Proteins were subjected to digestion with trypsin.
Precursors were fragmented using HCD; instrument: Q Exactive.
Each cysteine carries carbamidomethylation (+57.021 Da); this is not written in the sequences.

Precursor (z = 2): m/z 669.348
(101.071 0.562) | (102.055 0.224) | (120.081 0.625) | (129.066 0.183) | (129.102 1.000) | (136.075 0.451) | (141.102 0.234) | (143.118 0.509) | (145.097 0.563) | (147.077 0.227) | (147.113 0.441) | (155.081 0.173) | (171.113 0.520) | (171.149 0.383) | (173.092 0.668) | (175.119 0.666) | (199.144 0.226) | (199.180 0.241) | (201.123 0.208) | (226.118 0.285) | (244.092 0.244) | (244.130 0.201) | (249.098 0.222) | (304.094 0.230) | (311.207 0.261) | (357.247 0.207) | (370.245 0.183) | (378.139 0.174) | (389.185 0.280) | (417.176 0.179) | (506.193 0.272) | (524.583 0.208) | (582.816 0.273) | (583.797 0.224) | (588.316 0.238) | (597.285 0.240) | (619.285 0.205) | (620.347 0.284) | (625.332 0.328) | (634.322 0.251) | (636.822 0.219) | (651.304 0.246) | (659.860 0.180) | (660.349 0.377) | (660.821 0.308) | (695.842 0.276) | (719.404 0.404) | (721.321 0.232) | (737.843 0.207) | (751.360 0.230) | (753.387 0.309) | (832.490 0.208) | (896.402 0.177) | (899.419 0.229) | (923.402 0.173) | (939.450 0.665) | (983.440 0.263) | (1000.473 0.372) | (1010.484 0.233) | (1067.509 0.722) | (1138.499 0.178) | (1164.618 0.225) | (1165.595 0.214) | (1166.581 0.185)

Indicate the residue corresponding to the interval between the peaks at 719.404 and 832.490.
Gap 113.086: leucine or isoleucine (L/I), residue mass 113.084.

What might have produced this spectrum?
(pyro)-QHEQLVSTASVR
Confidence: very likely, 90%

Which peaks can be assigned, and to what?
y1 +R 175.119; y7 719.404; y8 +L 832.490; b2 +(pyro)-QH 249.098; b3 +E 378.139; b4 +Q 506.193; b5 +L 619.285; parent-H2O 2+ 660.349; parent-NH3 2+ 660.821; Q immonium 101.071; E immonium 102.055

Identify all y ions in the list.
y1, y7 and y8.

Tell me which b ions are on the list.
b2, b3, b4 and b5.